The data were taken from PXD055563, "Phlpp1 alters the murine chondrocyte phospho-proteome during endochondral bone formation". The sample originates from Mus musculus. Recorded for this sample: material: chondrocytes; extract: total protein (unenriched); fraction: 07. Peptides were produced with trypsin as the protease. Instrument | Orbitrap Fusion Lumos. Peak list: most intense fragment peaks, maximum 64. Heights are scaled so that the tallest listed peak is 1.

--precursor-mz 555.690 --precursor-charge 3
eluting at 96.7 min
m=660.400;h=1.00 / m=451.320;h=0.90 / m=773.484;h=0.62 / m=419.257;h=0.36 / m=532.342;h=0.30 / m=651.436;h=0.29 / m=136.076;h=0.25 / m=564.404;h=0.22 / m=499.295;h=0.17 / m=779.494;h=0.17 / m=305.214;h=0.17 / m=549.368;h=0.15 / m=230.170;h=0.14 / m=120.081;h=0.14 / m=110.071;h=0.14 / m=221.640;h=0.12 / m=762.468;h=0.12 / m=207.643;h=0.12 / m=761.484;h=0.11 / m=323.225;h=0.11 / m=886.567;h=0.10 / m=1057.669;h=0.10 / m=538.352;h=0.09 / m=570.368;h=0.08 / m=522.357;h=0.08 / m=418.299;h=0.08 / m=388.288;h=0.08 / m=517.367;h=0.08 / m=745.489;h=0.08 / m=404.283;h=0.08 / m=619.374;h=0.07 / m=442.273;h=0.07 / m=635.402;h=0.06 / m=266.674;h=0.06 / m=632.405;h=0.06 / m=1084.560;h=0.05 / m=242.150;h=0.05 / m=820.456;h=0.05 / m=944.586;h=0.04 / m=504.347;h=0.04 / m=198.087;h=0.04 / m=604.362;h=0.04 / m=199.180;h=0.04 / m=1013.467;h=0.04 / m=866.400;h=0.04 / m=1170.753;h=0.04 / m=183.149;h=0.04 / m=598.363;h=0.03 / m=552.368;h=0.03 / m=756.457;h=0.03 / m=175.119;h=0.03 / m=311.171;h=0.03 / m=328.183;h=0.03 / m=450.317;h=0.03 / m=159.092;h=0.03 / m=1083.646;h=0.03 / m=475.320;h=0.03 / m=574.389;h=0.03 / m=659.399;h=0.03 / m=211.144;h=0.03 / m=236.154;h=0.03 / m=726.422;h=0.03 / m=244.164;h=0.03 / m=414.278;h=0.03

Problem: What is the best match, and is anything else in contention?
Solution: [+304.2071]-NLQLIQSIK[+304.2071]
How sure: high, 99%

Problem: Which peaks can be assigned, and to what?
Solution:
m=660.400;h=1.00 b_3 / m=451.320;h=0.90 y_1 / m=773.484;h=0.62 b_4 / m=419.257;h=0.36 b_1 / m=532.342;h=0.30 b_2 / m=651.436;h=0.29 y_3 / m=136.076;h=0.25 ? / m=564.404;h=0.22 y_2 / m=499.295;h=0.17 ? / m=779.494;h=0.17 y_4 / m=305.214;h=0.17 tag ion / m=549.368;h=0.15 ? / m=230.170;h=0.14 ? / m=120.081;h=0.14 ? / m=110.071;h=0.14 ? / m=221.640;h=0.12 ? / m=762.468;h=0.12 y_4-NH3 / m=207.643;h=0.12 ? / m=761.484;h=0.11 y_4-H2O / m=323.225;h=0.11 ? / m=886.567;h=0.10 b_5 / m=1057.669;h=0.10 ? / m=538.352;h=0.09 ? / m=570.368;h=0.08 ? / m=522.357;h=0.08 ? / m=418.299;h=0.08 ? / m=388.288;h=0.08 ? / m=517.367;h=0.08 ? / m=745.489;h=0.08 a_4 / m=404.283;h=0.08 ? / m=619.374;h=0.07 ? / m=442.273;h=0.07 ? / m=635.402;h=0.06 ? / m=266.674;h=0.06 ? / m=632.405;h=0.06 a_3 / m=1084.560;h=0.05 ? / m=242.150;h=0.05 int(LQ) / m=820.456;h=0.05 ? / m=944.586;h=0.04 ? / m=504.347;h=0.04 a_2 / m=198.087;h=0.04 ? / m=604.362;h=0.04 ? / m=199.180;h=0.04 ? / m=1013.467;h=0.04 ? / m=866.400;h=0.04 ? / m=1170.753;h=0.04 ? / m=183.149;h=0.04 ? / m=598.363;h=0.03 ? / m=552.368;h=0.03 ? / m=756.457;h=0.03 b_4-NH3 / m=175.119;h=0.03 ? / m=311.171;h=0.03 ? / m=328.183;h=0.03 ? / m=450.317;h=0.03 ? / m=159.092;h=0.03 ? / m=1083.646;h=0.03 b_7-H2O / m=475.320;h=0.03 ? / m=574.389;h=0.03 ? / m=659.399;h=0.03 ? / m=211.144;h=0.03 ? / m=236.154;h=0.03 ? / m=726.422;h=0.03 ? / m=244.164;h=0.03 ? / m=414.278;h=0.03 ?

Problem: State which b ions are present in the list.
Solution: b1, b2, b3, b4 and b5.

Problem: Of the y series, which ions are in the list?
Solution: y1, y2, y3 and y4.